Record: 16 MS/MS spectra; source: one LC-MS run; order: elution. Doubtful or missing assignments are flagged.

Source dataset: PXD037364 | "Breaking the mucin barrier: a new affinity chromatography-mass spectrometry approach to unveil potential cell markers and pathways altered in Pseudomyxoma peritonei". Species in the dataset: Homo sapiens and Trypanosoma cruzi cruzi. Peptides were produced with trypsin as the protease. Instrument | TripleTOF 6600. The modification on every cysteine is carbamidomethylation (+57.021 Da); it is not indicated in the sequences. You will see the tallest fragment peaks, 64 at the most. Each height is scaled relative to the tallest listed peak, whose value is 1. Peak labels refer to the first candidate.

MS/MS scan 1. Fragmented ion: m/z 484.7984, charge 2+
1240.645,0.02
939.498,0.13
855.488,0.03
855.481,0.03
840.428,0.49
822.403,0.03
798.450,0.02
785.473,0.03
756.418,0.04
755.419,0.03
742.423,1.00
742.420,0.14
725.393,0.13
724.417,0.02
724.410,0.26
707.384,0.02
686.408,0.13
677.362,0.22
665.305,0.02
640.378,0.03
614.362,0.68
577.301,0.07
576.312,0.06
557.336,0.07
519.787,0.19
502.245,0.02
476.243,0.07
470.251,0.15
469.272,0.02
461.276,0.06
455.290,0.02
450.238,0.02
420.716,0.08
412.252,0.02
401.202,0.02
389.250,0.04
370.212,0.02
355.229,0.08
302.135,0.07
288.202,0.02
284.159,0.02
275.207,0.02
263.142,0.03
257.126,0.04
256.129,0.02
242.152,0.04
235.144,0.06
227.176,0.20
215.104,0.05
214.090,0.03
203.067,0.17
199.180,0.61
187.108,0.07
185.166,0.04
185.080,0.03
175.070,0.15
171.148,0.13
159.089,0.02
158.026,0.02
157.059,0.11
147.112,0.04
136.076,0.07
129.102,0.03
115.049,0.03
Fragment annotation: y2 +IR = 288.202; y3 +T = 389.250; y5 +AP = 557.336; y6 +G = 614.362; y7 +Q = 742.420; y8 +I = 855.488; b2 +LI = 227.176; b3 +Q = 355.229; b4 +G = 412.252; y4-NH3 = 469.272; y4-NH3^2 = 235.144; y7-H2O = 724.410; y7-NH3 = 725.393; a2 = 199.180
Suggested sequence: LIQGAPTIR
Confidence in the match: 0.99

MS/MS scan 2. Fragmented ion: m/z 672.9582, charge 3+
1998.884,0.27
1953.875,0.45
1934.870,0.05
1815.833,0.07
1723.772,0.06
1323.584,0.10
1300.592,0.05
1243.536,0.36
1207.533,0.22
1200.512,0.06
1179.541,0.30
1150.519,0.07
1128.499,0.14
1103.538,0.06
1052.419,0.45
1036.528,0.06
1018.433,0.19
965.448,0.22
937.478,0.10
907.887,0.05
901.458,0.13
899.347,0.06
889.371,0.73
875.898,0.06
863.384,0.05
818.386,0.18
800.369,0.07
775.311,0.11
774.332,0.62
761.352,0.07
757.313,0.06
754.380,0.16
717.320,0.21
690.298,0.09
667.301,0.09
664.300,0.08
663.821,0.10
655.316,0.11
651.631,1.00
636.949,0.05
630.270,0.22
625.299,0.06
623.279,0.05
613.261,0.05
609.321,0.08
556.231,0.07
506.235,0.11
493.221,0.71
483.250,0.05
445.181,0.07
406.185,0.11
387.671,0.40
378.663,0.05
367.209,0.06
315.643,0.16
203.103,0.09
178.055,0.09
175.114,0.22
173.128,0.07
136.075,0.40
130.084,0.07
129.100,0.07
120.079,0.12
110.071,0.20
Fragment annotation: y3 +CAR = 406.185; y4 +S = 493.221; y5 +H = 630.270; y5^2 = 315.643; y6 +S = 717.320; y7 +G = 774.332; y7^2 = 387.671; y8 +D = 889.371; y8^2 = 445.181; y9 +Y = 1052.419; y15^2 = 907.887; b2 +TT = 203.103; b4 +M[+15.9949]R = 506.235; b7 +PQS = 818.386; b8 +F = 965.448; b9 +Y = 1128.499; b10 +D = 1243.536; y5-NH3 = 613.261; y7-NH3 = 757.313; y7-H2O^2 = 378.663; b7-CH4SO = 754.380; b7-H2O = 800.369; b10-CH4SO = 1179.541; PQSFY internal = 623.279; imm. H = 110.071; imm. F = 120.079; imm. Y = 136.075
Suggested sequence: TTM[+15.9949]RPQSFYDGSHSCAR
Confidence in the match: 0.99

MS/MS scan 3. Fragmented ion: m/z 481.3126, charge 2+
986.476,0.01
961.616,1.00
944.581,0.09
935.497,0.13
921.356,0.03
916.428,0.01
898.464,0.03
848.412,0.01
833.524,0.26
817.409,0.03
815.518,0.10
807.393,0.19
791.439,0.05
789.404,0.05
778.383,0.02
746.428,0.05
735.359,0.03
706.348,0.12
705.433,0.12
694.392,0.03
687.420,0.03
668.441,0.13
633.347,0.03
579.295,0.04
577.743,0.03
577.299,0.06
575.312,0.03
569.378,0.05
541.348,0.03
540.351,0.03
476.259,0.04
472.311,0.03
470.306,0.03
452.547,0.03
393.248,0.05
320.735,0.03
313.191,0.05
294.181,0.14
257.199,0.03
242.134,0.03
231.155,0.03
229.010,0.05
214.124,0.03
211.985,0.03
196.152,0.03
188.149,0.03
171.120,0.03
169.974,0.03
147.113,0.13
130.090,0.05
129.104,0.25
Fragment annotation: y1 +K = 147.113; y2 +F = 294.181; y3 +V = 393.248; y6 +NVV = 705.433; y7 +K = 833.524; b2 +KK = 257.199; b4 +NV = 470.306; b5 +V = 569.378; b6 +V = 668.441; b7 +F = 815.518; y1-H2O = 129.104; parent-H2O^2 = 472.311; parent = 961.616
Suggested sequence: KKNVVVFK
Confidence in the match: 0.99

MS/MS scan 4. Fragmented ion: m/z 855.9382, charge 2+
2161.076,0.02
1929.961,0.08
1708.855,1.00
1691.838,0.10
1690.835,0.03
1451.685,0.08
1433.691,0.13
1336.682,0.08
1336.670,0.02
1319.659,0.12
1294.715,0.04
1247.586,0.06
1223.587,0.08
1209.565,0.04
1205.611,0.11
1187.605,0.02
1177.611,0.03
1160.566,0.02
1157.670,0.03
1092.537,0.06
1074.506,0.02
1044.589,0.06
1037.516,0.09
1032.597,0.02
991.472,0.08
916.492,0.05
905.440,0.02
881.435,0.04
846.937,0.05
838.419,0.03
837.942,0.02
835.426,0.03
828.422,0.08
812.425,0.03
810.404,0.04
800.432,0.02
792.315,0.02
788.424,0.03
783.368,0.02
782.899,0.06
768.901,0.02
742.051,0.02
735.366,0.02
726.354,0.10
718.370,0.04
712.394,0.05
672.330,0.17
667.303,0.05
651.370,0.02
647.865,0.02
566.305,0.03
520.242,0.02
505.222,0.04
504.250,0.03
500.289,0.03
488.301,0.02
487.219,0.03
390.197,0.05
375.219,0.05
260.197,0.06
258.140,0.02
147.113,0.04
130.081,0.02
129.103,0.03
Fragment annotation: y1 +K = 147.113; y2 +L = 260.197; y3 +D = 375.219; y4 +I = 488.301; y5 +Y = 651.370; y6 +H = 788.424; y7 +Q = 916.492; y8 +K = 1044.589; y9 +L = 1157.670; y10 +H = 1294.715; y10^2 = 647.865; y11^2 +E = 712.394; b6 = 667.303; b10 = 1223.587; b11 +I = 1336.670; b12 +D = 1451.685; b12^2 = 726.354; b13^2 +L = 782.899; y1-H2O = 129.103; b8-H2O = 905.440; b11-NH3 = 1319.659; b12-H2O = 1433.691; parent-H2O^2 = 846.937
Suggested sequence: ASEEHLKQHYIDLK
Confidence in the match: 0.99

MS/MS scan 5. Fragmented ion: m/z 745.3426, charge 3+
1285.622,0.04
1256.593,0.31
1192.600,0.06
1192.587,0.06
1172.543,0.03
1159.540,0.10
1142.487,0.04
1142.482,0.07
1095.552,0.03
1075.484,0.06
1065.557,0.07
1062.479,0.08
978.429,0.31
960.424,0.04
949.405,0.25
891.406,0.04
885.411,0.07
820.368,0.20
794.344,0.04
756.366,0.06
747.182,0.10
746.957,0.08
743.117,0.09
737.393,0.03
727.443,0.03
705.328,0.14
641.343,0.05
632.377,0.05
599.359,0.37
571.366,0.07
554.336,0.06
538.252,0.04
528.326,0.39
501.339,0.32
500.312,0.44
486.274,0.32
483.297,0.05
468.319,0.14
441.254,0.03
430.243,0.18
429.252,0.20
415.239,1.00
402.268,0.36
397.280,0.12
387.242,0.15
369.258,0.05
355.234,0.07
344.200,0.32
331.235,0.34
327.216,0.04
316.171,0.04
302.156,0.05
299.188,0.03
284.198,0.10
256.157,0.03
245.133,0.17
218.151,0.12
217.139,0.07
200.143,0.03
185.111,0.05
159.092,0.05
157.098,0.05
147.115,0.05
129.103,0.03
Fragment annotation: y4 = 430.243; y7 +GAM[+15.9949] = 705.328; y8 +D = 820.368; y9 +E = 949.405; y10 +L = 1062.479; y11 +P = 1159.540; y12 +P = 1256.593; b8 = 978.429; b9 +P = 1075.484; b9^2 = 538.252; b10 +P = 1172.543; b11 +L = 1285.622; y8-CH4SO = 756.366; y9-CH4SO = 885.411; y12-CH4SO = 1192.600; b8-H2O = 960.424; a2 = 157.098; imm. W = 159.092
Suggested sequence: SPWSNKYDPPLEDGAM[+15.9949]PSAR
Confidence in the match: 0.90

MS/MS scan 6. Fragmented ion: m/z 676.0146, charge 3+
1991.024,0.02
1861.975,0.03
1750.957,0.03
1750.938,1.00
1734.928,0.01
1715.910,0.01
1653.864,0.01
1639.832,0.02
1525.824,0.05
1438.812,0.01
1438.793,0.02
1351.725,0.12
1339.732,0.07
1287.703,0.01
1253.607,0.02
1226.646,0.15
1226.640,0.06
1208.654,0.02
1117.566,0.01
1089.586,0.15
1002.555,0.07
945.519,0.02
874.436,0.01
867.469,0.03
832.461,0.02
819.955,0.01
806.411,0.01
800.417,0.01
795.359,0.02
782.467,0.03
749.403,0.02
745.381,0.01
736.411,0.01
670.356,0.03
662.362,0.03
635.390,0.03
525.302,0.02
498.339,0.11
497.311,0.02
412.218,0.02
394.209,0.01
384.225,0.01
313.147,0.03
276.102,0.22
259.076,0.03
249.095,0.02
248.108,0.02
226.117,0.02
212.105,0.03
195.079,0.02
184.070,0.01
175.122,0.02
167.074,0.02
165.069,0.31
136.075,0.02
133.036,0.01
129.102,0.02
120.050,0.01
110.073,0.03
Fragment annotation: y1 +R = 175.122; y4 +PLL = 498.339; y5 +H = 635.390; y6 +F = 782.467; y7 +Y = 945.519; y8 +G = 1002.555; y9 +S = 1089.586; y10 +H = 1226.646; y11 +L = 1339.732; y11^2 = 670.356; y12 +V = 1438.793; y13 +S = 1525.824; y14 +Q = 1653.864; y15 +P = 1750.938; b2 +M[+15.9949]Q = 276.102; y10-H2O = 1208.654; y15-NH3^2 = 867.469; y16-NH3 = 1861.975; b2-NH3 = 259.076; a2 = 248.108; QP internal = 226.117; PQSV internal = 412.218; PQSVL internal = 525.302; PQSVLH internal = 662.362; imm. H = 110.073; imm. Y = 136.075
Suggested sequence: M[+15.9949]QPQSVLHSGYFHPLLR
Confidence in the match: 0.99

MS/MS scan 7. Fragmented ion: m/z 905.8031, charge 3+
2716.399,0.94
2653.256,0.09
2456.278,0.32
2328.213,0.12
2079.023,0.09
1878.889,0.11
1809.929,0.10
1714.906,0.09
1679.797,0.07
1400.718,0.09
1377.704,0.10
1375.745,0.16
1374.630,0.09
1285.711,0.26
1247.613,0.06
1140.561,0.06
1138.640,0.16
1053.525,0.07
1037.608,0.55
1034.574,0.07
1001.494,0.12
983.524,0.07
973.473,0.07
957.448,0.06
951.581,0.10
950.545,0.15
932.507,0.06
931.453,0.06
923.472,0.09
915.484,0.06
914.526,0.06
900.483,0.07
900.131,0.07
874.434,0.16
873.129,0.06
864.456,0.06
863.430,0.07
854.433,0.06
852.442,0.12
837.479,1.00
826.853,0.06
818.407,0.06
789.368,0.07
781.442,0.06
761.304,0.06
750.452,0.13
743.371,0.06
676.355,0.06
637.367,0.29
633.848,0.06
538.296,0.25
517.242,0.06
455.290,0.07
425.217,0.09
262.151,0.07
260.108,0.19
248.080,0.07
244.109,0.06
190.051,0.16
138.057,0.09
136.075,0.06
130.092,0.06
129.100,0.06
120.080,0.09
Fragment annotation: y2 +SR = 262.151; y3 +Y = 425.217; y4 +L = 538.296; y5 +V = 637.367; y6 +L = 750.452; y7 +S = 837.479; y9 +SL = 1037.608; y10 +T = 1138.640; y11 +F = 1285.711; y12 +D = 1400.718; y15 +GKE = 1714.906; y20 = 2328.213; y21 +K = 2456.278; b2 +VC = 260.108; b4 +KE = 517.242; b8 = 1001.494; b13^2 = 789.368; b16 +TSL = 1878.889; b18 +SL = 2079.023; b16-NH3^2 = 931.453; parent-NH3^3 = 900.131; imm. F = 120.080; imm. Y = 136.075
Suggested sequence: VCKEFSHLGKEDFTSLSLVLYSR
Confidence in the match: 0.99

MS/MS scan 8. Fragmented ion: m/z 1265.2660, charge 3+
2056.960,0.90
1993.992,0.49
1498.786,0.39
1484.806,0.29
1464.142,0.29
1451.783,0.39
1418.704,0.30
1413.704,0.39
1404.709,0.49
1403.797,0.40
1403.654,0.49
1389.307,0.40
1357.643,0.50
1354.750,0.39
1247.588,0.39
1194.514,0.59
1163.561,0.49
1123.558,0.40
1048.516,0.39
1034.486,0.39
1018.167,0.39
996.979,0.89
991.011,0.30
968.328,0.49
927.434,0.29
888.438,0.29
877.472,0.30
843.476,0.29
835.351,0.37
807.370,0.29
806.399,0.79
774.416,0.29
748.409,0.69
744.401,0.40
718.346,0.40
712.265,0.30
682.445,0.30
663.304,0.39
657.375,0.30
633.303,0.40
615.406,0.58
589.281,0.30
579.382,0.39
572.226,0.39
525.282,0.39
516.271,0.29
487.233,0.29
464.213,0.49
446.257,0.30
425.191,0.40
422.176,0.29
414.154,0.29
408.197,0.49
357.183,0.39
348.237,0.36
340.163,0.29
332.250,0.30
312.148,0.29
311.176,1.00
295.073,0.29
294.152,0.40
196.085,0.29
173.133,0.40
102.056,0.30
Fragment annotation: y6 = 748.409; y11 = 1247.588; y15^2 = 806.399; y19 = 2056.960; b3 +NPV = 311.176; b9 = 1034.486; imm. E = 102.056
Suggested sequence: NPVNYFAEVEQIAFDPSNM[+15.9949]PPGIEASPDKM[+15.9949]LQGR
Confidence in the match: 0.60

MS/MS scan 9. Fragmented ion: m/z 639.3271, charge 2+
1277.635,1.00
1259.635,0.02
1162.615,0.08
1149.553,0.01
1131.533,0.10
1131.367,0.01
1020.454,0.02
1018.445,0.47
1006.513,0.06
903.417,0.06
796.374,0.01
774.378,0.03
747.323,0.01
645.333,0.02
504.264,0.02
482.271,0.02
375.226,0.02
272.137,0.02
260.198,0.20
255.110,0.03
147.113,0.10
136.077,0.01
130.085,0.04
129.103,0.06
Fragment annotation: y1 +K = 147.113; y2 +L = 260.198; y3 +D = 375.226; y4 +E = 504.264; y6 +YE = 796.374; y8 +PI = 1006.513; y9 +R = 1162.615; b2 +DR = 272.137; b4 +PI = 482.271; b5 +Y = 645.333; b6 +E = 774.378; b7 +E = 903.417; b8 +D = 1018.445; b9 +L = 1131.533; y1-H2O = 129.103; y1-NH3 = 130.085; b2-NH3 = 255.110; parent = 1277.635; PIYEED internal = 747.323; imm. Y = 136.077
Suggested sequence: DRPIYEEDLK
Confidence in the match: 0.90

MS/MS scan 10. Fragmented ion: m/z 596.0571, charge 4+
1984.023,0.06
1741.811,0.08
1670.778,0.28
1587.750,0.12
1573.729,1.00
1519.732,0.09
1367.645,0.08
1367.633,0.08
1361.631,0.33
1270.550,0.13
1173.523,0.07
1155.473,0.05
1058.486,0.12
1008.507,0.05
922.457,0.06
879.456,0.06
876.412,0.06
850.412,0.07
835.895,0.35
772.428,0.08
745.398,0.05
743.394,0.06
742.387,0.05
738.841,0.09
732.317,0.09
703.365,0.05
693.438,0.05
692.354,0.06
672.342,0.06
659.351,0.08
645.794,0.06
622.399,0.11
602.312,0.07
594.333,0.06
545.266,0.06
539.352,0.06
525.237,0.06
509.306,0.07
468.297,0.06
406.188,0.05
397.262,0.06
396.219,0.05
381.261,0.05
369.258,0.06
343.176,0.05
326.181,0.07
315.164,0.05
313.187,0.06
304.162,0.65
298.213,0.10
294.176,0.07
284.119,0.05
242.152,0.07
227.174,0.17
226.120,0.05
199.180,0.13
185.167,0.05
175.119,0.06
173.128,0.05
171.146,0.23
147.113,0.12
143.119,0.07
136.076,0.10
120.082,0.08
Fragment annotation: y1 +R = 175.119; y2 +E = 304.162; y11 = 1361.631; y12^2 +D = 738.841; y13 +P = 1573.729; y14 +P = 1670.778; y14^2 = 835.895; y15 +A = 1741.811; b2 +LL = 227.174; b3 +A = 298.213; b6 +VAA = 539.352; b7-H2O = 622.399; b8-H2O = 693.438; a2 = 199.180; AVA internal = 242.152; AVAA internal = 313.187; AATA internal = 315.164; imm. F = 120.082
Suggested sequence: LLAVAATAPPDAPNREEVFDER
Confidence in the match: 0.90

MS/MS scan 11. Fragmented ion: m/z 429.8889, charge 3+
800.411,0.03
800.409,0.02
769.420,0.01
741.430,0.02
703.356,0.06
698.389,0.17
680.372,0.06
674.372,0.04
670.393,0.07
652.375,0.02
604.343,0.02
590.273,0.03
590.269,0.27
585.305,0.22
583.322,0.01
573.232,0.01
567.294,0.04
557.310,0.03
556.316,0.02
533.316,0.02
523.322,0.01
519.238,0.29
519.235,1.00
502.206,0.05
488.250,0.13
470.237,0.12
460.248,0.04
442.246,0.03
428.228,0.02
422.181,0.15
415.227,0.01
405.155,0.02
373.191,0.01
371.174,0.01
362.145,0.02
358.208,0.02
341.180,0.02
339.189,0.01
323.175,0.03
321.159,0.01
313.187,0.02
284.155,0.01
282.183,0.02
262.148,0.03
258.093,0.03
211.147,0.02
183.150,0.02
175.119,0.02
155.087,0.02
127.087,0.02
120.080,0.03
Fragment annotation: y1 +R = 175.119; y2 +S = 262.148; y3 +C = 422.181; y4 +P = 519.235; y5 +A = 590.273; y6 +L = 703.356; y7 +P = 800.409; y10^2 +SVF = 567.294; b4 = 341.180; b5 +F = 488.250; b6 +P = 585.305; b7 +L = 698.389; b8 +A = 769.420; y3-NH3 = 405.155; y4-NH3 = 502.206; b4-H2O = 323.175; b5-H2O = 470.237; b7-H2O = 680.372; a2 = 127.087; a4 = 313.187; a6 = 557.310; a7 = 670.393; a8 = 741.430; PC internal = 258.093; PLA internal = 282.183; imm. F = 120.080
Suggested sequence: GPSVFPLAPCSR
Confidence in the match: 0.99

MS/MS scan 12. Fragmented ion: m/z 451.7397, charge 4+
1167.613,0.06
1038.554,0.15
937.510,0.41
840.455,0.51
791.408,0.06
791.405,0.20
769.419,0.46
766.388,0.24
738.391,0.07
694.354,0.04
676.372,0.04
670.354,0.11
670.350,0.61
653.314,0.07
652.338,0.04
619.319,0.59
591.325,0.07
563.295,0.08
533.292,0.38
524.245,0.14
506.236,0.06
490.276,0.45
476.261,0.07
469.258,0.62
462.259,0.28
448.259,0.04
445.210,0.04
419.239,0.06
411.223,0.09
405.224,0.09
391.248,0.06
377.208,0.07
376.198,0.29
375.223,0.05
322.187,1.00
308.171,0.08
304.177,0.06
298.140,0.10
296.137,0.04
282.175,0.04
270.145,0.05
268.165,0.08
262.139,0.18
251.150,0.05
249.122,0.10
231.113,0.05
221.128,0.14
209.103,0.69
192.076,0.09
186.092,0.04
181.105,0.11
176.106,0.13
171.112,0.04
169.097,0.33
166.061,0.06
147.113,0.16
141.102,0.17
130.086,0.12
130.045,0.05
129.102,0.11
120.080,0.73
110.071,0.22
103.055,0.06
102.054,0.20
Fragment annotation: y1 +K = 147.113; y5^2 = 304.177; y7^2 +SG = 376.198; b3 +RTF = 405.224; b6^2 +RYL = 419.239; y1-H2O = 129.102; y1-NH3 = 130.086; imm. E = 102.054; imm. F = 120.080
Suggested sequence: RTFRYLSESGVTPYK
Confidence in the match: 0.90

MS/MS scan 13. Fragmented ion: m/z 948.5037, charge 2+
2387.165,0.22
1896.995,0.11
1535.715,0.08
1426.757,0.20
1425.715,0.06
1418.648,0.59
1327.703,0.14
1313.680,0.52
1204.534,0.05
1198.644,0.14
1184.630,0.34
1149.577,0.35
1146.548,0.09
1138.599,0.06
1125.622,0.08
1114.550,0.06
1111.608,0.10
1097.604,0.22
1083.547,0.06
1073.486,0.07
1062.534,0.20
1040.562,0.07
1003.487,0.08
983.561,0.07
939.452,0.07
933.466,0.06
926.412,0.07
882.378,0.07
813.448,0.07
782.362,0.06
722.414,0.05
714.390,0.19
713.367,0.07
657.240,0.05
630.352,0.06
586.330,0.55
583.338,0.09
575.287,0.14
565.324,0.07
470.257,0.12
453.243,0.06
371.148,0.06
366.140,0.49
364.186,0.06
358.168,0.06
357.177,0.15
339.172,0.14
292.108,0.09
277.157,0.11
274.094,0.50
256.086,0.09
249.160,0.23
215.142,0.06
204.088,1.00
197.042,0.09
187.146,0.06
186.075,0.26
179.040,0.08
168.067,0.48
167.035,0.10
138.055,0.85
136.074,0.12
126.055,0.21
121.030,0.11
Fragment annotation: y5 = 714.390; y11 = 1426.757; b4 = 470.257; b4-NH3 = 453.243; imm. Y = 136.074
Suggested sequence: VLEQNTRNVQYLQYK
Confidence in the match: 0.50
Alternative assignments: DGQPVTPSSRLQVLGEGR (0.05)
Different peptides fit this precursor.

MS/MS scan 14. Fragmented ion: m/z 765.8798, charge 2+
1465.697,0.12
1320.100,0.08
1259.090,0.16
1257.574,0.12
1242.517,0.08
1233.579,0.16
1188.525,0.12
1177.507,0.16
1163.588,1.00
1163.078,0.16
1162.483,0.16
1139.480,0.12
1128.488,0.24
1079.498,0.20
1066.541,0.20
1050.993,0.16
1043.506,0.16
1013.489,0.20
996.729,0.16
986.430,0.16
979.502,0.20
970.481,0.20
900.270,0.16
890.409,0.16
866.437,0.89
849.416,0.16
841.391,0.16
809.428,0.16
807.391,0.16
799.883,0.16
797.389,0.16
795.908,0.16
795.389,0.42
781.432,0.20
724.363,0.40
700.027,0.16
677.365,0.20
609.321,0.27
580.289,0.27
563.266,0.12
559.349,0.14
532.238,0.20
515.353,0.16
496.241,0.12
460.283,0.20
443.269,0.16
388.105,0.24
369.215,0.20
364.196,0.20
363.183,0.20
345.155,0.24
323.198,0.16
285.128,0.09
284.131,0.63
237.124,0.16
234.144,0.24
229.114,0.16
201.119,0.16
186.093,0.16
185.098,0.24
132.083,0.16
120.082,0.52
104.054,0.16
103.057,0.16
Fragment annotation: y6 = 724.363; y7 +A = 795.389; y8 +A = 866.437; b8 = 807.391; b9 +Y = 970.481; y8-NH3 = 849.416
Suggested sequence: ALEDVHAAYDGTLR
Confidence in the match: 0.90

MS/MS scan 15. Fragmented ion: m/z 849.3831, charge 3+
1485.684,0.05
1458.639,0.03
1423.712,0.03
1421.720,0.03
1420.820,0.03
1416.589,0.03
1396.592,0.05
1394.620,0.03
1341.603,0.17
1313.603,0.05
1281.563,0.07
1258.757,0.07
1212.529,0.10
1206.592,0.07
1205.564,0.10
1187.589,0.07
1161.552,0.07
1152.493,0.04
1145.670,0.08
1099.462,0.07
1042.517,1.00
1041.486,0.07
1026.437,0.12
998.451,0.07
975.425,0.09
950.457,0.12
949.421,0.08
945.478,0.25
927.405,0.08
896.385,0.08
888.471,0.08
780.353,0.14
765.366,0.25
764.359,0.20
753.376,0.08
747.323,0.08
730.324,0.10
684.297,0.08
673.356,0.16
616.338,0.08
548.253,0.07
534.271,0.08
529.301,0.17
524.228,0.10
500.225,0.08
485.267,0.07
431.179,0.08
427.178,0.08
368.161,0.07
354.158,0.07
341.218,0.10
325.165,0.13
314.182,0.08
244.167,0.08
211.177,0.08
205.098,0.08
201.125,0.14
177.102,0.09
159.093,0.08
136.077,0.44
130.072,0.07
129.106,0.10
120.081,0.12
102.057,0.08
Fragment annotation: y5 = 529.301; y6 +S = 616.338; y7 +G = 673.356; y10 +GSQ = 945.478; y11 +P = 1042.517; y12 +Y = 1205.564; b9 = 1026.437; b10 +W = 1212.529; y12-H2O = 1187.589; a9 = 998.451; imm. E = 102.057; imm. F = 120.081; imm. Y = 136.077; imm. W = 159.093
Suggested sequence: YSFDGLDLDWEYPGSQGSPAVDK
Confidence in the match: 0.90

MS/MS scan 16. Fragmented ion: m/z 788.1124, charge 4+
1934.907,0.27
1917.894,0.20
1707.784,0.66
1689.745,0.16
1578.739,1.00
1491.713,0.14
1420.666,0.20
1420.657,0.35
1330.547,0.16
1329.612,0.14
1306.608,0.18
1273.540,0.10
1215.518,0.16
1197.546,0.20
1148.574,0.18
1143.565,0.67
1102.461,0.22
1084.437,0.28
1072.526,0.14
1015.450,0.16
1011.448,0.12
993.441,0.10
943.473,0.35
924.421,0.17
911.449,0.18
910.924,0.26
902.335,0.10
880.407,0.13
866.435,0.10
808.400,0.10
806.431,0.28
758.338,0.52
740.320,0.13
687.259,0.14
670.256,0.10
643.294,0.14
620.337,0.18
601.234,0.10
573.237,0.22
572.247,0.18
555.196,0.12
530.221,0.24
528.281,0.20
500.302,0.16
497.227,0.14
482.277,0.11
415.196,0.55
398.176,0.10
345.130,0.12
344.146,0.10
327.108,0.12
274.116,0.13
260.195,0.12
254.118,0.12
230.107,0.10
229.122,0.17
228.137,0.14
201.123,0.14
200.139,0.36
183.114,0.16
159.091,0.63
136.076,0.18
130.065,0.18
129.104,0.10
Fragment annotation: y2 +LK = 260.195; y5 +CSL = 620.337; y6 +W = 806.431; y7 +H = 943.473; y8 +E = 1072.526; y9 +A = 1143.565; y10 +Y = 1306.608; y11 +N = 1420.666; y12 +A = 1491.713; y13 +S = 1578.739; y14 +E = 1707.784; y15^2 +I = 910.924; y16 +N = 1934.907; b2 +LD = 229.122; b3 +W = 415.196; b4 +L = 528.281; b6 +DD = 758.338; b9 +PCS = 1102.461; b10 +L = 1215.518; y1-H2O = 129.104; y14-H2O = 1689.745; y16-NH3 = 1917.894; b6-H2O = 740.320; b9-H2O = 1084.437; b10-H2O = 1197.546; a2 = 201.123; LDD internal = 344.146; DWLD internal = 530.221; PCSLN internal = 572.247; imm. Y = 136.076; imm. W = 159.091
Suggested sequence: LDWLDDPCSLNIESANYAEHWCSLLK
Confidence in the match: 0.99